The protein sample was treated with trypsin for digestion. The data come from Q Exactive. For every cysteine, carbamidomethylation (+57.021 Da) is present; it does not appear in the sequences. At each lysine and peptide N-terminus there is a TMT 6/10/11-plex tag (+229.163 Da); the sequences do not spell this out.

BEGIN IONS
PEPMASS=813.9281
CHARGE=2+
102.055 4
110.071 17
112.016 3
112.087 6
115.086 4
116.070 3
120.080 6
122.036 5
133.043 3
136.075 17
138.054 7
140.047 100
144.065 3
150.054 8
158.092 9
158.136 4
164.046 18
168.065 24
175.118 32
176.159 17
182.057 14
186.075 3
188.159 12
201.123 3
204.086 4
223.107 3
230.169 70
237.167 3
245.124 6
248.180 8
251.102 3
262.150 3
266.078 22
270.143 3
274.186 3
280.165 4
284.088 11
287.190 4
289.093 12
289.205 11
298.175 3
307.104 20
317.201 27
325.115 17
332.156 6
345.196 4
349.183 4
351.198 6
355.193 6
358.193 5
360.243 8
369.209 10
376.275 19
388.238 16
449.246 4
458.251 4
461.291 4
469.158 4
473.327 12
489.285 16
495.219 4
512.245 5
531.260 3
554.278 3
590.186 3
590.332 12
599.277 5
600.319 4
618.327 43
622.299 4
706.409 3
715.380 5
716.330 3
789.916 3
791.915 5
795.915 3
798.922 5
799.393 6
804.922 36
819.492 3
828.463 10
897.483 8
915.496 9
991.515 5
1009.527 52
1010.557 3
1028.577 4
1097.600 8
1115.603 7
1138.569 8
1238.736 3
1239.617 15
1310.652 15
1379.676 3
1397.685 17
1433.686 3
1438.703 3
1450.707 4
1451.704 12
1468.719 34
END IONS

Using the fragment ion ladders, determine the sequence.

The precursor ion at m/z 813.9281 carries charge 2+, so its neutral mass is 1625.842 Da.

y ladder (C-terminus first), start = water + proton (19.018):
y1 175.118: +156.100 = R
y2 262.150: +87.032 = S
y3 349.183: +87.033 = S
y4 512.245: +163.062 = Y
y5 599.277: +87.032 = S
y7 799.393: +200.116 = possibly L/I + S, or T + V
y9 1009.527: +210.134 = possibly L/I + P
y10 1138.569: +129.042 = E
y11 1239.617: +101.048 = T
y12 1310.652: +71.035 = A
Last y ion to MH+: 316.20 = S with the terminal +229.16

b series from the N-terminal end, starting value H+ (1.007):
b1 317.201: +316.194 = S with the terminal +229.16
b2 388.238: +71.037 = A
b3 489.285: +101.047 = T
b4 618.327: +129.042 = E
b5 715.380: +97.053 = P
b6 828.463: +113.083 = L/I
b7 915.496: +87.033 = S
b8 1028.577: +113.081 = L/I
b9 1115.603: +87.026 = S

matched_peptide = SATEPLSLSYSSR; calculated_mass = 1625.846 Da. Caveat: nothing in these steps tells L from I.

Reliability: high, 99%
Peak labels:
175.12 → y1 +R
262.15 → y2 +S
349.18 → y3 +S
512.25 → y4 +Y
599.28 → y5 +S
799.39 → y7 +SL
1009.53 → y9 +PL
1138.57 → y10 +E
1239.62 → y11 +T
1310.65 → y12 +A
317.20 → b1 +S
388.24 → b2 +A
489.29 → b3 +T
618.33 → b4 +E
715.38 → b5 +P
828.46 → b6 +L
915.50 → b7 +S
1028.58 → b8 +L
1115.60 → b9 +S
158.09 → y1-17
245.12 → y2-17
332.16 → y3-17
495.22 → y4-17
991.52 → y9-18
600.32 → b4-18
897.48 → b7-18
1097.60 → b9-18
289.21 → a1
360.24 → a2
461.29 → a3
590.33 → a4
804.92 → p-18(2+)
280.17 → int(PLS-18)
298.18 → int(PLS)
102.06 → E immonium
112.09 → R-17 immonium
136.08 → Y immonium
230.17 → intact tag